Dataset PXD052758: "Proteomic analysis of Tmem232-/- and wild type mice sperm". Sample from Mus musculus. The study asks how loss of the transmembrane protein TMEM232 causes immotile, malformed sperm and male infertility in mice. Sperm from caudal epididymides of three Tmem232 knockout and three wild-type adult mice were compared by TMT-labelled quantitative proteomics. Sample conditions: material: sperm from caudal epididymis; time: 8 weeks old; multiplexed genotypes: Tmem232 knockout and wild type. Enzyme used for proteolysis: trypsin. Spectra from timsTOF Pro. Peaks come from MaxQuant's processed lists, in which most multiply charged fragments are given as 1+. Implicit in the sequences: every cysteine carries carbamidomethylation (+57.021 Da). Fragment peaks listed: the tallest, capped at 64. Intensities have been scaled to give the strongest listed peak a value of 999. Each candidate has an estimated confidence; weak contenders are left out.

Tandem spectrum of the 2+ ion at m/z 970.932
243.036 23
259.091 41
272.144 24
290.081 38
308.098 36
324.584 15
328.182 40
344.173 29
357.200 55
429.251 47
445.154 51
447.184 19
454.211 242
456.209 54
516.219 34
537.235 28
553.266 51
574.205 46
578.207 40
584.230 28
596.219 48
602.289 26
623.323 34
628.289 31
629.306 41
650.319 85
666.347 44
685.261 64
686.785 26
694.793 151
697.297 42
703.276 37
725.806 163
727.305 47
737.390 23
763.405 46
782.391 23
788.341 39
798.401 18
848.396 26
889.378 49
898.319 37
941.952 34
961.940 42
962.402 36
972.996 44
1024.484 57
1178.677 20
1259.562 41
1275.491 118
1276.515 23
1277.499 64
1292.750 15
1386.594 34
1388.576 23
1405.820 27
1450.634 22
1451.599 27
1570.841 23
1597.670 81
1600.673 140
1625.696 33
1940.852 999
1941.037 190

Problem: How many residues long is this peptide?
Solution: It has 15 residues.

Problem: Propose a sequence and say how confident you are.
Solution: TELFHCENEDLVCFK, confident, 99%

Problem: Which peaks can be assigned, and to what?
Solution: 1940.852 [parent] | 454.211 [y3] | 725.806 [y11 2+] | 694.793 [b11 2+] | 1275.491 [b10] | 1597.670 [y12] | 1024.484 [y8] | 889.378 [b14-NH3 2+] | 574.205 [internal-FHCE] | 961.940 [parent-H2O 2+] | 788.341 [b6] | 962.402 [parent-NH3 2+] | 516.219 [b8 2+] | 1388.576 [b11]

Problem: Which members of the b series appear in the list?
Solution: b6, b8, b10 and b11.

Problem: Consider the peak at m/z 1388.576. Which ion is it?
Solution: m/z 1388.576: b11, the first 11 residues (TELFHCENEDL), charge 1+.